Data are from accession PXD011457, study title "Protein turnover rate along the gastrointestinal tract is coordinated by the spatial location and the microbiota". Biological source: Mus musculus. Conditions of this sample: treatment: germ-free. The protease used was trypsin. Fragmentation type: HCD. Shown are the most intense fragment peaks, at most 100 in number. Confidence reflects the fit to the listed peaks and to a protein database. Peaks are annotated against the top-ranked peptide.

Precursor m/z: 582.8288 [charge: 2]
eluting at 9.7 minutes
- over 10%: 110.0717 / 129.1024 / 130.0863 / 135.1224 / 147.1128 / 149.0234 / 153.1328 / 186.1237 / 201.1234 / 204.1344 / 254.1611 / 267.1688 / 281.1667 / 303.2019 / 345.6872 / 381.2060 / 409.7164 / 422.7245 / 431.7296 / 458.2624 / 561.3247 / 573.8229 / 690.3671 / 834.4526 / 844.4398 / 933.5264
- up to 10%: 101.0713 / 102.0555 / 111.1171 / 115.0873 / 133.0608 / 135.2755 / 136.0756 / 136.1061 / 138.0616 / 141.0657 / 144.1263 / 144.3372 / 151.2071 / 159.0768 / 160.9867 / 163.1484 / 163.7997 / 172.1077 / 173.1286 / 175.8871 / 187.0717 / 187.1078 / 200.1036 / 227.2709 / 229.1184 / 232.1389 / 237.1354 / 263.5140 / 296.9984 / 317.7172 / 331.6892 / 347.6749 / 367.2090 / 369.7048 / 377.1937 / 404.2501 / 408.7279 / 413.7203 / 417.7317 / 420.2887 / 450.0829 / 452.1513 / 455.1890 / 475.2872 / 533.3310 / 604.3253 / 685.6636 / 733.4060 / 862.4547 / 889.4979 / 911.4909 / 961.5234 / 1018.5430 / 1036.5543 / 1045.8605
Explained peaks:
m/z 147.1128: y(1) +K
m/z 204.1344: y(2) +G
m/z 303.2019: y(3) +V
m/z 404.2501: y(4) +T
m/z 475.2872: y(5) +A
m/z 604.3253: y(6) +E
m/z 911.4909: y(9) +LGH
m/z 254.1611: b(2) +PR
m/z 561.3247: b(5) +LGH
m/z 281.1667: b(5)^2
m/z 690.3671: b(6) +E
m/z 345.6872: b(6)^2
m/z 381.2060: b(7)^2 +A
m/z 862.4547: b(8) +T
m/z 431.7296: b(8)^2
m/z 961.5234: b(9) +V
m/z 1018.5430: b(10) +G
m/z 129.1024: y(1)-H2O
m/z 130.0863: y(1)-NH3
m/z 186.1237: y(2)-H2O
m/z 187.1078: y(2)-NH3
m/z 458.2624: y(5)-NH3
m/z 237.1354: b(2)-NH3
m/z 844.4398: b(8)-H2O
m/z 422.7245: b(8)-H2O^2
m/z 533.3310: a(5)
m/z 834.4526: a(8)
m/z 933.5264: a(9)
m/z 573.8229: precursor-H2O^2
m/z 173.1286: internal TV-CO
m/z 201.1234: internal TV
m/z 102.0555: E immonium
m/z 110.0717: H immonium
Peptide candidates: {"PRLGHEATVGK": 0.99}
PTMs: none
Molecular formula: C50H85N17O15
Matched intensity: 75%
Cleavages seen: 7 of 10
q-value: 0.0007
From protein: ATP-citrate synthase (Acly, Q91V92)
Position in protein: 87-97
Order not shown by the fragments: P1-R2, L3-H5